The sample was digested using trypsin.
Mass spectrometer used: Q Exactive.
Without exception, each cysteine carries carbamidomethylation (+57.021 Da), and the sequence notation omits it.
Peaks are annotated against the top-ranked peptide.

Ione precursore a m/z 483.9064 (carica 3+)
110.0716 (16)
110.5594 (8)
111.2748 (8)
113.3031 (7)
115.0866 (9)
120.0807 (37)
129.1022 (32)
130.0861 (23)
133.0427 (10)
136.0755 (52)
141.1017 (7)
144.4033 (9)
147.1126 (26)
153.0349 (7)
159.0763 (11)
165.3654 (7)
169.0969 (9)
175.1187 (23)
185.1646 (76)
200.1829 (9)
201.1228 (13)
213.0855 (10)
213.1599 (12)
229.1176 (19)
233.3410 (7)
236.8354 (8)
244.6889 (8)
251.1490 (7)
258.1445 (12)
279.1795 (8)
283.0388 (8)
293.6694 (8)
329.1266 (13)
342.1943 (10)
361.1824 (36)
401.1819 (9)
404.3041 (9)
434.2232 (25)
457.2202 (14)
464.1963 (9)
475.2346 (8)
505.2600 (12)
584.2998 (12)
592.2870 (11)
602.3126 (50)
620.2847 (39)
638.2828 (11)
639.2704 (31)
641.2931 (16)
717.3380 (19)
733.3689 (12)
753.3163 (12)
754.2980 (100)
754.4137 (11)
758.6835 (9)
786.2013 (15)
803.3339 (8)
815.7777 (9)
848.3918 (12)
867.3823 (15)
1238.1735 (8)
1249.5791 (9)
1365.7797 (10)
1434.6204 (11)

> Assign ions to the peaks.
- 147.11: y1
- 434.22: y4
- 505.26: y5
- 602.31: y6
- 717.34: y7
- 457.22: b4
- 229.12: b4++
- 620.28: b5
- 733.37: b6
- 848.39: b7
- 129.10: y1-H2O
- 130.09: y1-NH3
- 258.14: y2-H2O
- 584.30: y6-H2O
- 279.18: b3-H2O
- 592.29: a5
- 329.13: internal PAC
- 133.04: imm(C(cam))
- 136.08: imm(Y)

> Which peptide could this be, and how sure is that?
KPACYLDPATGEK, probability 0.99

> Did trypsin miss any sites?
The peptide contains none.

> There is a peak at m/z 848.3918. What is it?
At m/z 848.3918 the ion is b7, which denotes the first 7 residues (KPACYLD), charge 1+.

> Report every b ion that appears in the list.
b4, b5, b6 and b7.